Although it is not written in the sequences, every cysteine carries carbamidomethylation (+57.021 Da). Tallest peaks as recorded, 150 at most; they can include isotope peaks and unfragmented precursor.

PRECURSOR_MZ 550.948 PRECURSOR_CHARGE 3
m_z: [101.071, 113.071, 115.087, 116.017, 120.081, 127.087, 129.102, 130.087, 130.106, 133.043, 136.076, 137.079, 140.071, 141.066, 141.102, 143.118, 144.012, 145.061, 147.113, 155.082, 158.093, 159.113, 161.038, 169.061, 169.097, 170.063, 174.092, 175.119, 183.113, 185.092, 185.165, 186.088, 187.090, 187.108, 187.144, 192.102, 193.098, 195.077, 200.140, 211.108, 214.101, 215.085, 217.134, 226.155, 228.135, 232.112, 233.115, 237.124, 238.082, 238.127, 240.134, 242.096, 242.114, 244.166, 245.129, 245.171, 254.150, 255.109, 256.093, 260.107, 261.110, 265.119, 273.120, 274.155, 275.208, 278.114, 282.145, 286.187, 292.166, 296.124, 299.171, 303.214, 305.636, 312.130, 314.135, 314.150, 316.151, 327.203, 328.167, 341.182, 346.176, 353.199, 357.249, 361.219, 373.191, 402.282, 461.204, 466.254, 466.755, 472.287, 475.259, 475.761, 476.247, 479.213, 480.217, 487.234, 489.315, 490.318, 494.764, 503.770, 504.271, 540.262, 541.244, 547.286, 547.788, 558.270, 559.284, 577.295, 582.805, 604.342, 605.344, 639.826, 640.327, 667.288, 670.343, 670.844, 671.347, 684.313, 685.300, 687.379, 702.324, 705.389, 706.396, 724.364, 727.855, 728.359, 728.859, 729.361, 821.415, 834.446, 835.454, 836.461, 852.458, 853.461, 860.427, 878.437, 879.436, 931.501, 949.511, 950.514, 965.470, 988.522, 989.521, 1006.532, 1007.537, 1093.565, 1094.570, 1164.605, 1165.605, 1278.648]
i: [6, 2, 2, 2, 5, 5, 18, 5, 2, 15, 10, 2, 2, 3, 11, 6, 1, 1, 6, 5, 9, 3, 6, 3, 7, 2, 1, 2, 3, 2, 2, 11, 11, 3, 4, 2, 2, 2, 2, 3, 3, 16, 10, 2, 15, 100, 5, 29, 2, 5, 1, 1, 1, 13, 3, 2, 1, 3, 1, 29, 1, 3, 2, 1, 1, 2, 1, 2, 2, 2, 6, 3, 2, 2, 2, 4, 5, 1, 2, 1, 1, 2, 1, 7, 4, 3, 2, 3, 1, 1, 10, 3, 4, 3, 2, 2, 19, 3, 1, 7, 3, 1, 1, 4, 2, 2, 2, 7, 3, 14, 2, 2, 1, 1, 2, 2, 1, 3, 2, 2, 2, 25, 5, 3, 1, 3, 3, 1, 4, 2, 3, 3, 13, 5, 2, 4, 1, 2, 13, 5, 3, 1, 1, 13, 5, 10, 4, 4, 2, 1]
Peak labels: immonium F 120.081; GP-CO internal 127.087; y1-H2O 129.102; y1-NH3 130.087; y1-H2O iso1 130.106; a1 133.043; SG internal 145.061; y1 147.113; GP internal 155.082; NA-CO internal 158.093; SV-CO internal 159.113; SV-H2O internal 169.097; NA internal 186.088; SV internal 187.108; IN-CO internal 200.140; PF-CO internal 217.134; IN internal 228.135; a2 232.112; a2 iso1 233.115; b2-H2O 242.096; SGP internal 242.114; PF internal 245.129; NAS-H2O internal 255.109; b2 260.107; b2 iso1 261.110; NAS internal 273.120; y2-NH3 286.187; INA internal 299.171; y2 303.214; VIN internal 327.203; PFT-H2O internal 328.167; PFT internal 346.176; y6++ 353.199; b3 373.191; y3 402.282; PFTD internal 461.204; y8-H2O++ 466.254; y8-H2O++ iso1 466.755; y4-NH3 472.287; y8++ 475.259; y8++ iso1 475.761; b4 487.234; y4 489.315; y4 iso1 490.318; y9-H2O++ 494.764; y9++ 503.770; y9++ iso1 504.271; b5-H2O 540.262; b5-NH3 541.244; y10++ 547.286; y10++ iso1 547.788; b5 558.270; y11++ 582.805; y5 604.342; y5 iso1 605.344; y12++ 639.826; y12++ iso1 640.327; b7-H2O 684.313; b7-NH3 685.300; y6-H2O 687.379; b7 702.324; y6 705.389; y6 iso1 706.396; y7-H2O 834.446; y7 852.458; y7 iso1 853.461; y8-H2O 931.501; y8 949.511; y8 iso1 950.514; y9-H2O 988.522; y9-H2O iso1 989.521; y9 1006.532; y9 iso1 1007.537; y10 1093.565; y10 iso1 1094.570; y11 1164.605; y11 iso1 1165.605; y12 1278.648
Hits:
1) CVINASGPFTDSVRK, confident, 99%
PTMs: only the fixed ones
Formula: C70H115N21O23S
Explained intensity: 66%
Backbone bonds with an ion: 13 of 14
From protein: Glycerol-3-phosphate dehydrogenase, mitochondrial (Gpd2, Q64521)
Species: Mus musculus
Neutral mass: 1649.822 Da

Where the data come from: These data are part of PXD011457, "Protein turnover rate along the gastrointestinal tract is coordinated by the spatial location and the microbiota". The origin of the sample is Mus musculus. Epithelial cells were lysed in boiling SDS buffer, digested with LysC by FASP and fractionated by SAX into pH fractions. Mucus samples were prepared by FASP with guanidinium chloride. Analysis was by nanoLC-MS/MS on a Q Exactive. The sample: fraction: SAX fraction pH 11. Tandem mass spectra were obtained by HCD.